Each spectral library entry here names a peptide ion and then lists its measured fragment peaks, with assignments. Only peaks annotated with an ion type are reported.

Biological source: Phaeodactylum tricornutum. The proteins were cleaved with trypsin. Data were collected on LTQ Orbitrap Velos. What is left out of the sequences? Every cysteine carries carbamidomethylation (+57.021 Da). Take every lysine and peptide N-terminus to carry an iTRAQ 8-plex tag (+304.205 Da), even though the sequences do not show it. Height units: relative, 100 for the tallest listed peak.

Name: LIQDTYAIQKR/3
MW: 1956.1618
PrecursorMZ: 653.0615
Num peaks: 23
101.071 9 immonium Q
136.076 35 immonium Y
175.119 35 y1
390.299 10 a1
418.293 100 b1
531.379 32 b2
533.321 20 y6-NH3++
541.840 9 y6++
592.356 59 y7++
647.384 13 parent-NH3+++
649.876 11 y8++
659.436 9 b3
705.390 10 y9-NH3++
713.900 43 y9++
735.471 14 y3
770.443 61 y10++
774.464 34 b4
848.569 12 y4
875.510 17 b5
919.598 18 y5
1109.611 9 b7
1298.739 15 y8
1426.795 11 y9
Probability correct: 99%